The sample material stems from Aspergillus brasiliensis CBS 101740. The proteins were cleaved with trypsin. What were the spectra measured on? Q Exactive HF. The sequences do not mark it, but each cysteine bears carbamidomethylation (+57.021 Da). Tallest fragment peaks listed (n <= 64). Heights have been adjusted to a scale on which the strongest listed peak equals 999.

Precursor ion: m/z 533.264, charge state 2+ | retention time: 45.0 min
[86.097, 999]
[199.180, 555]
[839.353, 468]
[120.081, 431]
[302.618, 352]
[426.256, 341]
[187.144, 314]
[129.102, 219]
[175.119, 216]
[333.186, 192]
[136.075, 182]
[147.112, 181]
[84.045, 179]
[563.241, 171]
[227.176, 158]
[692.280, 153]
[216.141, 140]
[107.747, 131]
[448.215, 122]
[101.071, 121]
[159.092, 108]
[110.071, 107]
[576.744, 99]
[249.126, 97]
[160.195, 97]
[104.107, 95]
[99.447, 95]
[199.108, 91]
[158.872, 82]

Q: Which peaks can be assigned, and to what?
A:
84.045,immonium E-H2O
86.097,immonium L/I
120.081,immonium F
175.119,y1
199.180,a2
227.176,b2
333.186,y3
448.215,y4
563.241,y5
692.280,y6
839.353,y7

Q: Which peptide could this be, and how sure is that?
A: LLFEDDGTR
Match confidence: very high

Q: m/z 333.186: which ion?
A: mz=333.186; ion=y3; description=the last 3 residues (GTR), charge 1+

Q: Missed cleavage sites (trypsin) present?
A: No, none.

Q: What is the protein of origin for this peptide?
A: Serum paraoxonase/arylesterase family protein (ASPBRDRAFT_114000, A0A1L9V3F1), residues 366 to 374.